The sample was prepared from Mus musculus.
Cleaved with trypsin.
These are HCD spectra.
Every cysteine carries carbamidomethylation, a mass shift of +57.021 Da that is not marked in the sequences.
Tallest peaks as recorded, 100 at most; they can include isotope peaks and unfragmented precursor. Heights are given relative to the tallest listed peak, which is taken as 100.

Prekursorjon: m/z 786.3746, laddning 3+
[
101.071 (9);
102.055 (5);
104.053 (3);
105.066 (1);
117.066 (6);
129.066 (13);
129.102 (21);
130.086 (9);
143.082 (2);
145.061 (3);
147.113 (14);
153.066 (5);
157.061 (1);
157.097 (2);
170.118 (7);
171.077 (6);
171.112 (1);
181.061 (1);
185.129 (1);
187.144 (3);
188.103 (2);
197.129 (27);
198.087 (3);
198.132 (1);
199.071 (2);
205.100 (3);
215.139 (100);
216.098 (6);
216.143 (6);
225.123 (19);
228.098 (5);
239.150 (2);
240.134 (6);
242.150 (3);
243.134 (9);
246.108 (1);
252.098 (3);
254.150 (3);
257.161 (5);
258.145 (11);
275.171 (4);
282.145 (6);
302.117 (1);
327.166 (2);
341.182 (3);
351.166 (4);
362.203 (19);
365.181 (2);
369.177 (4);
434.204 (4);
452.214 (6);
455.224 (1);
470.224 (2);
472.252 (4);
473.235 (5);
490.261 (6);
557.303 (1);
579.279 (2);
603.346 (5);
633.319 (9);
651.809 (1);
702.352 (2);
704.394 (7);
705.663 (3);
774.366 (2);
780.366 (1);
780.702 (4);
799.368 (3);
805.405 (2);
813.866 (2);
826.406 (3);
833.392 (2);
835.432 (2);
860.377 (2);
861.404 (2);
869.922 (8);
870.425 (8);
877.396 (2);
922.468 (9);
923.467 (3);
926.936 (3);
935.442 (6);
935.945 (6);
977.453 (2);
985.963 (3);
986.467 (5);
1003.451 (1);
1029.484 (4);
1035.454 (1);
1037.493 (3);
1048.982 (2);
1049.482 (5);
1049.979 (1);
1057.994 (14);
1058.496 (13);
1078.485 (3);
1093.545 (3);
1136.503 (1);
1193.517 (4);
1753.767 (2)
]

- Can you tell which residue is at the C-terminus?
  K, lysine.

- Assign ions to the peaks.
  101.071 = immonium Q, 102.055 = a1, 104.053 = immonium M, 117.066 = int. GS-CO, 129.102 = y1-H2O, 130.086 = y1-NH3, 145.061 = int. GS, 147.113 = y1, 171.112 = int. IG, 188.103 = int. QS-CO, 198.087 = int. QS-H2O, 215.139 = a2, 216.098 = int. QS, 216.143 = a2 iso1, 225.123 = b2-H2O, 228.098 = int. GST-H2O, 242.150 = int. LQ, 243.134 = b2, 246.108 = int. GST, 257.161 = y2-H2O, 258.145 = y2-NH3, 275.171 = y2, 282.145 = b3-H2O, 362.203 = y3, 369.177 = b4-H2O, 470.224 = b5-H2O, 472.252 = y4-H2O, 473.235 = y4-NH3, 490.261 = y4, 603.346 = y5, 651.809 = b13-H2O(2+), 704.394 = y6, 705.663 = y20(3+), 780.366 = precursor-H2O(3+), 780.702 = precursor-NH3(3+), 826.406 = y15(2+), 835.432 = y7, 861.404 = y16-NH3(2+), 869.922 = y16(2+), 870.425 = y16(2+) iso1, 922.468 = y8, 923.467 = y8 iso1, 926.936 = y17-NH3(2+), 935.442 = y17(2+), 935.945 = y17(2+) iso1, 977.453 = y18-NH3(2+), 985.963 = y18(2+), 986.467 = y18(2+) iso1, 1029.484 = y19(2+), 1037.493 = y9, 1048.982 = y20-H2O(2+), 1049.482 = y20-NH3(2+), 1049.979 = y20-NH3(2+) iso1, 1057.994 = y20(2+), 1058.496 = y20(2+) iso1

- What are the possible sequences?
  EIGSTMSGRKGTDDSMTLQSQK
Confidence in the match: 99%